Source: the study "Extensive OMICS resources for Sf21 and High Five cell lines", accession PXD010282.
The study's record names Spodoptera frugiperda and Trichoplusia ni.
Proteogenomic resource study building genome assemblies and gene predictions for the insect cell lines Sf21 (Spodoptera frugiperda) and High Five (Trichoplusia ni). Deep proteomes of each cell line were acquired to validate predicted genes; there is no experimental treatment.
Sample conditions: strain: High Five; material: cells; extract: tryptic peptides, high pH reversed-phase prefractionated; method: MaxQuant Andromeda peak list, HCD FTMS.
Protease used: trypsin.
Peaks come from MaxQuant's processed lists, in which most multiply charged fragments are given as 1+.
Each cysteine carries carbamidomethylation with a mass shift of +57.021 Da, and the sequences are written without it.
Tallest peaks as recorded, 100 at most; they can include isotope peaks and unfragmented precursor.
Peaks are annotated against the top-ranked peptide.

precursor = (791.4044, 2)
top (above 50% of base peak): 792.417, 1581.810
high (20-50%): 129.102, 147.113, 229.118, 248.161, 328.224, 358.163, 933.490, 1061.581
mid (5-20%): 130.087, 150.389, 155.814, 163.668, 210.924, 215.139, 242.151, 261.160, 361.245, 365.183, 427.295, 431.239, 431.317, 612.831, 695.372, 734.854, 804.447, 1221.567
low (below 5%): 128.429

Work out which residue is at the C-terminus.
Lysine, i.e. K.

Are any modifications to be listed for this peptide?
No modifications to list.

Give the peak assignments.
147.113 y1, 248.161 y2, 361.245 y3, 804.447 y7, 933.490 y8, 1061.581 y9, 612.831 y10 2+, 229.118 b2, 358.163 b3, 1221.567 b10, 129.102 y1-H2O, 130.087 y1-NH3, 1581.810 prec, 215.139 int LT

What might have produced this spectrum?
LDEYKEDTQVLTK (confidence 0.99)